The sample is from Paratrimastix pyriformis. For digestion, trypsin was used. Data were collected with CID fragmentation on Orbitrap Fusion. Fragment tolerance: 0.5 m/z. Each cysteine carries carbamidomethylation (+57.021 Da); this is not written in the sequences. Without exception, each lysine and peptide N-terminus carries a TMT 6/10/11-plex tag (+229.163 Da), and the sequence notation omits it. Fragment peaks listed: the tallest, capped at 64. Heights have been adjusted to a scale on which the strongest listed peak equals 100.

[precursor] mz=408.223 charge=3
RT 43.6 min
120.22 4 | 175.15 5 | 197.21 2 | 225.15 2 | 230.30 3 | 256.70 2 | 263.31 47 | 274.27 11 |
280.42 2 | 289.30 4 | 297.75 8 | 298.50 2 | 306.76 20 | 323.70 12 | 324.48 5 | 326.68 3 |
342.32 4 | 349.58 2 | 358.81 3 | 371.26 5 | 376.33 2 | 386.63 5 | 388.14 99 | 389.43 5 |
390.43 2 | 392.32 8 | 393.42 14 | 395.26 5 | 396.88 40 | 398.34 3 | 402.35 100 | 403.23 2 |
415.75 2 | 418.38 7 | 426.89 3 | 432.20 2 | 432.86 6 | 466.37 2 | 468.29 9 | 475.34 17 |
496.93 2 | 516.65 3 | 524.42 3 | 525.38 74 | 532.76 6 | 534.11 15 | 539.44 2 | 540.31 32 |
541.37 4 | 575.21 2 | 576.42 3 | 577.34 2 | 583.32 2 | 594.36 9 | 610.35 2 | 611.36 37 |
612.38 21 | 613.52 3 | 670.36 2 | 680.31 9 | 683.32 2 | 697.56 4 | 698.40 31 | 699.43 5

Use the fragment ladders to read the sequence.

In neutral form, the 3+ precursor at m/z 408.223 has a mass of 1221.647 Da.

Series: y; read from: C-terminus; start: water plus a proton (19.018):
y1 175.15: +156.13 = R
y2 274.27: +99.12 = V
y3 388.14: +113.87 = N
y? 683.32: +295.18 = a gap, not read here
What is left from the last y ion to MH+: 539.33 = possibly F + Y, or M(+15.99) + Y, after taking off the terminal +229.16 (order not shown)

b series, reading in from the N-terminus, initial value a proton (1.007):
b2 540.31: +539.30 = possibly F + Y, or M(+15.99) + Y, after taking off the terminal +229.16 (order not shown)
b3 611.36: +71.05 = A
b4 698.40: +87.04 = S

b 698.40 plus y 388.14 differs from the neutral mass plus two protons by 137.12 = H

Putting the steps together: [539.30 Da]ASHNVR. This is not a full sequence.

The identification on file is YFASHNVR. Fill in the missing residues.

(+229.16)-YF weighs 539.295, for the gap of 539.30.
Calculated mass 1221.646 Da; observed 1221.647 Da.

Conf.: 0.99
Peaks accounted for: y1 175.15; y4++ 263.31; y2 274.27; y5++ 306.76; y6++ 342.32; y3-NH3 371.26; y3 388.14; prec-H2O+++ 402.35; b5++ 418.38; b6++ 475.34; b2 540.31; b2 M+1 541.37; a3 583.32; y5-H2O or b3-NH3 594.36; b3 611.36; b4-H2O 680.31; y6 683.32; b4 698.40; b4 M+1 699.43